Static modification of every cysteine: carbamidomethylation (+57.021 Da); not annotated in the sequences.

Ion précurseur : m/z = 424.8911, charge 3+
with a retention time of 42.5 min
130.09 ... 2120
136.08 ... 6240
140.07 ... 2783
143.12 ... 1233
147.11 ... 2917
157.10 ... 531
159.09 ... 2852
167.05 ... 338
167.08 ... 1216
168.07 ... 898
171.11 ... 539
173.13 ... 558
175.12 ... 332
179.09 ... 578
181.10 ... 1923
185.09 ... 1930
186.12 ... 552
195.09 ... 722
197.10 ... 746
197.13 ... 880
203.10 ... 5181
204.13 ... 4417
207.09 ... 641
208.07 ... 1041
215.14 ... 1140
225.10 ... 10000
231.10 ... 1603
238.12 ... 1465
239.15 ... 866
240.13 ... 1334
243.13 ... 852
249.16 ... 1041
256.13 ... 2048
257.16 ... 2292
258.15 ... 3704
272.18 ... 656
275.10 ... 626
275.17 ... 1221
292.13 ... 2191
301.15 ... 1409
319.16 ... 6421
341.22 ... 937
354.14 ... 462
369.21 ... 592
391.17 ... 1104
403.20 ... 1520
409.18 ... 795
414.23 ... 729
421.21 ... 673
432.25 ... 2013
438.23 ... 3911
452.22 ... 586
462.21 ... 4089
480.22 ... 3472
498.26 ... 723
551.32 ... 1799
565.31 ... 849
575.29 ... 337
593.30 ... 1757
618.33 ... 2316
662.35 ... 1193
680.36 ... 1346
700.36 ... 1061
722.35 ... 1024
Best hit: SHPSALEIYQK
Conf.: 99%
Modifications: none
Molecular formula: C57H89N15O18
Calculated monoisotopic mass: 1271.6510 Da
Share of listed intensity explained: 58%
Bond coverage: 8 of 10
Protein's organism: Cajanus cajan
Observed mass: 1271.651 Da
Annotated peaks:
* 130.09 = y1-NH3
* 136.08 = Y immonium
* 147.11 = y1
* 157.10 = internal PS-CO
* 167.08 = internal PS-H2O
* 185.09 = internal PS
* 197.10 = a2
* 207.09 = b2-H2O
* 215.14 = internal LE-CO
* 225.10 = b2
* 238.12 = internal PSA-H2O
* 243.13 = internal LE
* 256.13 = internal PSA
* 257.16 = y2-H2O
* 258.15 = y2-NH3
* 275.17 = y2
* 292.13 = internal YQ
* 369.21 = internal PSAL
* 391.17 = b4-H2O
* 409.18 = b4
* 421.21 = y3-NH3
* 438.23 = y3
* 452.22 = a5
* 462.21 = b5-H2O
* 480.22 = b5
* 498.26 = internal PSALE
* 551.32 = y4
* 565.31 = a6
* 575.29 = b6-H2O
* 593.30 = b6
* 662.35 = y5-H2O
* 680.36 = y5
* 722.35 = b7

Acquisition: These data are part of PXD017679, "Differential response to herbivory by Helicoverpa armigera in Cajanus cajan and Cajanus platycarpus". Source organism: Cajanus cajan. Experimental condition: material: leaf. Digestion of the proteins employed trypsin. The instrument used was Q Exactive HF.